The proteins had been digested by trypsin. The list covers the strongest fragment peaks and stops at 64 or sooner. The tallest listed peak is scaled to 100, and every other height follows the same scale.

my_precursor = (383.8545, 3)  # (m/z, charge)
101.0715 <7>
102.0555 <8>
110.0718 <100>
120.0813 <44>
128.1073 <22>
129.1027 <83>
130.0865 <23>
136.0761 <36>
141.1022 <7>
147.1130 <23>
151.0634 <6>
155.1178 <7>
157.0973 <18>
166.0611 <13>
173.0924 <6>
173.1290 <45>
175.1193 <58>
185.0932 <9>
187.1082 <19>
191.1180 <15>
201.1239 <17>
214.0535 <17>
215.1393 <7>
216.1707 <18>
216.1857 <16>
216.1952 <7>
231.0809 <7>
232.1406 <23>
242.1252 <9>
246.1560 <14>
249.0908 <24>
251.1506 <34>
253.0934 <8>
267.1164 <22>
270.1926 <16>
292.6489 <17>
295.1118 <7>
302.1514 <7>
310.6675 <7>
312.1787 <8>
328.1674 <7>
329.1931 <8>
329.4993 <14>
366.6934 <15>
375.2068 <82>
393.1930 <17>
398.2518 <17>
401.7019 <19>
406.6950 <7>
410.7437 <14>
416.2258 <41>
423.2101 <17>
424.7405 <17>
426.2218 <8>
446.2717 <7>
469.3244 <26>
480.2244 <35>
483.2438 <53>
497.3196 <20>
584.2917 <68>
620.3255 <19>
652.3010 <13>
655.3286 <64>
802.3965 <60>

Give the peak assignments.
110.0718 is immonium H | 120.0813 is immonium F | 173.0924 is AT internal | 173.1290 is a2 | 175.1193 is y1 | 201.1239 is b2 | 231.0809 is TM[Oxidation]-H2O internal | 232.1406 is y2 | 242.1252 is y5²⁺ | 249.0908 is TM[Oxidation] internal | 267.1164 is M[Oxidation]F-CO internal | 292.6489 is y6²⁺ | 295.1118 is M[Oxidation]F internal | 328.1674 is y7²⁺ | 393.1930 is y8-NH3²⁺ | 401.7019 is y8²⁺ | 426.2218 is y4 | 483.2438 is y5 | 584.2917 is y6 | 655.3286 is y7 | 802.3965 is y8

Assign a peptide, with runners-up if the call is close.
1) VTM[Oxidation]FATGGHGR (near certain, 99%)